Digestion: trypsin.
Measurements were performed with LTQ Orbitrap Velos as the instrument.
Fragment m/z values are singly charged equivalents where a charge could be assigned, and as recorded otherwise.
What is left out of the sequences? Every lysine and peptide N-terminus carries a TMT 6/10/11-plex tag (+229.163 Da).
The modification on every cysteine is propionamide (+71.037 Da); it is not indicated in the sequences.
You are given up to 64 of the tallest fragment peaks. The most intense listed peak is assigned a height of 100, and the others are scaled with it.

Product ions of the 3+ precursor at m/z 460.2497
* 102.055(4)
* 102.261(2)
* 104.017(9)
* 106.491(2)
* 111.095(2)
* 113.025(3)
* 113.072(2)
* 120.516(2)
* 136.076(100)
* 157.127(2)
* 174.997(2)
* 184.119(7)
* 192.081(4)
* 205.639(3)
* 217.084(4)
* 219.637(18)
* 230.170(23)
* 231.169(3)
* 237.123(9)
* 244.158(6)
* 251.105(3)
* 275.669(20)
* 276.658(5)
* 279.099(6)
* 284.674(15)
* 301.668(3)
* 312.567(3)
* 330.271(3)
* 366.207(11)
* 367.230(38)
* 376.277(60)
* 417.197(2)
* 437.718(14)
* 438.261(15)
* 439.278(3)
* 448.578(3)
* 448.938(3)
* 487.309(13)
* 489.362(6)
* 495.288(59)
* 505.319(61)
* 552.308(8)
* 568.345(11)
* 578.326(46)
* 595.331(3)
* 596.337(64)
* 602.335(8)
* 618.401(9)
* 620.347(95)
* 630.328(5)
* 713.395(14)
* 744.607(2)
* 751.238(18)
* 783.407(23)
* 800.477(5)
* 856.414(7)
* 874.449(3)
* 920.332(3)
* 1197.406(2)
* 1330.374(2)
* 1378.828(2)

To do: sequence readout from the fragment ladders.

With a charge of 3+, the precursor at m/z 460.2497 amounts to 1377.727 Da as a neutral molecule.

Take water plus a proton (19.018) as the start and read the y series from the C-terminus:
y1 376.277: +357.259 = K(+229.16)
y2 505.319: +129.042 = perhaps E
y3 620.347: +115.028 = D
y4 783.407: +163.060 = Y
Delta (MH+ - last y): 595.33 = a stretch that the mass alone does not identify

Here is the b series, read from the N-terminus and starting from a proton (1.007):
b1 367.230: +366.223 = H with the terminal +229.16
b(n) 495.288: +128.058 = a mass that would fit Q, or A + G
b(n) 596.337: +101.049 = T

These steps get as far as H<gap 128.058>TYD<gap 129.042>K, leaving the gaps open.

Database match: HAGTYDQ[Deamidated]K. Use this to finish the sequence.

The gap of 128.058 is AG, calculated 128.059.
The gap of 129.042 is Q[Deamidated], calculated 129.043.
The peptide's calculated mass is 1377.729 Da.

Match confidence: almost certain, 99%
Peak labels:
- 136.08: immonium Y
- 184.12: b(1)²⁺
- 219.64: b(2)²⁺
- 230.17: intact tag
- 251.11: int YD-CO
- 279.10: int YD
- 301.67: y(3)-H2O²⁺
- 367.23: b(1)
- 376.28: y(1)
- 437.72: b(6)²⁺
- 487.31: y(2)-H2O
- 495.29: b(3)
- 505.32: y(2)
- 568.35: a(4)
- 578.33: b(4)-H2O
- 596.34: b(4)
- 602.34: y(3)-H2O
- 620.35: y(3)
- 783.41: y(4)
- 856.41: b(6)-H2O